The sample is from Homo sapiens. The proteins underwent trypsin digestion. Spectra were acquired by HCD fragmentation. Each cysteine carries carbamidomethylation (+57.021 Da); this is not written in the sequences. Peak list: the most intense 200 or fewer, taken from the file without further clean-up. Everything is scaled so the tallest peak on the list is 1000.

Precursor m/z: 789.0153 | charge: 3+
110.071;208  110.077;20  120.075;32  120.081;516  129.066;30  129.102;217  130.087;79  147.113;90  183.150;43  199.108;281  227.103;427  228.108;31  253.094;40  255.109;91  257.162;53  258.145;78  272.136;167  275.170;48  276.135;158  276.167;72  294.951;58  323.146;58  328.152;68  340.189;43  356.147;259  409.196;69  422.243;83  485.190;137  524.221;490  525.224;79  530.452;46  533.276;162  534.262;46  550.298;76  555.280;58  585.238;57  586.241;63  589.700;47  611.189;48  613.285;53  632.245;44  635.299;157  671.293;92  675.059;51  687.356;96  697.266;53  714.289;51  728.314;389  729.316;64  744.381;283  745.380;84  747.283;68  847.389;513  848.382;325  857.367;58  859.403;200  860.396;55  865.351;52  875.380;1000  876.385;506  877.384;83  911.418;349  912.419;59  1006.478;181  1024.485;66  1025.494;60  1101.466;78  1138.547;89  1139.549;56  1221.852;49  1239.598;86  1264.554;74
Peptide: DRHDFGFPEEEFDGHQFQK
Match confidence: 99%
Mods: none | Chemical formula: C106H141N29O34 | Calculated monoisotopic mass: 2364.0196 Da | Precursor mass error: +1.9 ppm | Bond coverage: 15 of 18 | Source protein: Interferon alpha-4 (IFNA4, P05014) | Location: 55-73 | Precursor neutral mass: 2364.024 Da
Fragment assignments:
| m/z | ion |
|---|---|
| 110.071 | imm(H) |
| 120.081 | imm(F) |
| 129.102 | y1-H2O |
| 130.087 | y1-NH3 |
| 147.113 | y1 |
| 199.108 | PE-CO internal |
| 227.103 | PE internal |
| 228.108 | PE internal 13C |
| 253.094 | HD internal |
| 255.109 | b2-NH3 |
| 257.162 | y2-H2O |
| 258.145 | y2-NH3 |
| 272.136 | b2 |
| 275.170 | y2 |
| 276.135 | QF internal |
| 323.146 | GHQ internal |
| 356.147 | b6-NH3++ |
| 409.196 | b3 |
| 422.243 | y3 |
| 485.190 | PEEE internal |
| 524.221 | b4 |
| 525.224 | b4 13C |
| 533.276 | y4-NH3 |
| 550.298 | y4 |
| 671.293 | b5 |
| 687.356 | y5 |
| 728.314 | b6 |
| 729.316 | b6 13C |
| 744.381 | y6 |
| 745.380 | y6 13C |
| 747.283 | PEEEFD internal |
| 847.389 | a7 |
| 857.367 | b7-H2O |
| 859.403 | y7 |
| 875.380 | b7 |
| 876.385 | b7 13C |
| 877.384 | b7 13C2 |
| 1006.478 | y8 |
| 1101.466 | b9 |
| 1264.554 | y10 |